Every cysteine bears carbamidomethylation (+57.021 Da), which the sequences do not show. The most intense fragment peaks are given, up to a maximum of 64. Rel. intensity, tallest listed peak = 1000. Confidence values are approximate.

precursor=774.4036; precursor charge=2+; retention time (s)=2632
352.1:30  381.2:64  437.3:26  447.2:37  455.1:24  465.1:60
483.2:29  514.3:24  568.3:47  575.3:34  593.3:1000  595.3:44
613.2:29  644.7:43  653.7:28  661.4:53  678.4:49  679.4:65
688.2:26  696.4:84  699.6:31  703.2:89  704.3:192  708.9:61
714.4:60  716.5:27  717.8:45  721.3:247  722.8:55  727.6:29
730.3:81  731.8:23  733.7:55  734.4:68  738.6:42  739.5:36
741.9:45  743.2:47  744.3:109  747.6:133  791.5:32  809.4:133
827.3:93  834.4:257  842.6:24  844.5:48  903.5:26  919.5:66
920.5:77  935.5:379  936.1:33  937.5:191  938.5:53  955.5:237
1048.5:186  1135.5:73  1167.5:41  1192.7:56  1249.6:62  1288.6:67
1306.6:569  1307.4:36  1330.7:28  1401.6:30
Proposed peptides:
- LQGGGSLTLQPDYAK (secure, 99%)
Modified residues: none
Elemental formula: C68H110N18O23
Theoretical neutral mass: 1546.7991 Da
Precursor mass error: -4.2 ppm
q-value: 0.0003
From protein: Protein shisa-8 (Shisa8, J3QNX5)
Location: 242-256
Order not fixed by the main ion series: P11-D12
Peak identities: y3 at 381.2, y5 at 593.3, y6 at 721.3, y7 at 834.4, y8 at 935.5, y9 at 1048.5, y10 at 1135.5, y10^2 at 568.3, y11 at 1192.7, y12 at 1249.6, y13 at 1306.6, y14^2 at 717.8, b7 at 613.2, b8 at 714.4, b9 at 827.3, b10 at 955.5, b12 at 1167.5, b13 at 1330.7, b14 at 1401.6, y5-18 at 575.3, y6-18 at 703.2, y6-17 at 704.3, y13-18 at 1288.6, b6-17 at 483.2, b7-18 at 595.3, b8-18 at 696.4, b9-18 at 809.4, b10-18 at 937.5

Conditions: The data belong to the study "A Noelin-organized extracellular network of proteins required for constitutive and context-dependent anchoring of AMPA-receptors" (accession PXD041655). Species in the dataset: Mus musculus and Rattus norvegicus. Cleavage enzyme: trypsin. The fragments were produced by CID. Fragment m/z values are accurate only to about 0.5.